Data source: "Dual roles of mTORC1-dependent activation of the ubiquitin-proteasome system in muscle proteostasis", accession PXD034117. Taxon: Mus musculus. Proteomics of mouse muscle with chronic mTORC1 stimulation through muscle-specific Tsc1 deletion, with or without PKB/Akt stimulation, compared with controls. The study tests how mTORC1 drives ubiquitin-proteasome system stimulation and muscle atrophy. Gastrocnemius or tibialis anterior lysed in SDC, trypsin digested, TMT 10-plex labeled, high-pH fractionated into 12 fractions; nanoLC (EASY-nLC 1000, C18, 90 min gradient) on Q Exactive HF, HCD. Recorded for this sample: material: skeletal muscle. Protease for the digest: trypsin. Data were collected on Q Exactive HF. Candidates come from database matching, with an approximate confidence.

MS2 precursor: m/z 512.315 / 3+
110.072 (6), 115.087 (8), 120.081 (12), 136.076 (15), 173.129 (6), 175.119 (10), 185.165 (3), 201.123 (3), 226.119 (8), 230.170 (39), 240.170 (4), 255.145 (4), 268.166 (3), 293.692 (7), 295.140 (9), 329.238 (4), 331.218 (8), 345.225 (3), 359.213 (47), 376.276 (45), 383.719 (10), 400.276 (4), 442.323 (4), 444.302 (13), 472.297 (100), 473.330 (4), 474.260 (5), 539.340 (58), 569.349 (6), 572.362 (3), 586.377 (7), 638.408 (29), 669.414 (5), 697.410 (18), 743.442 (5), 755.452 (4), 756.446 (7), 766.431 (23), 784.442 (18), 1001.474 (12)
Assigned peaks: Y immonium at 136.076, SI-CO internal at 173.129, SI internal at 201.123, PQ internal at 226.119, cleaved tag at 230.170, a1 at 331.218, b1 at 359.213, y1 at 376.276, a2 at 444.302, b2 at 472.297, y2 at 539.340, b3 at 569.349, y3 at 638.408, a4 at 669.414, b4 at 697.410, a5 at 756.446, b5-H2O at 766.431, b5 at 784.442
What it could be: {"(tmt)-ELPQSIVYK(tmt)": 0.99}
PTMs: a TMT 6/10/11-plex tag on the N-terminus and a TMT 6/10/11-plex tag on K9 | Elemental formula: C66[13C]8H121N13[15N]2O19 | Calculated monoisotopic mass: 1533.9172 Da | Bonds covered: 8 of 8 | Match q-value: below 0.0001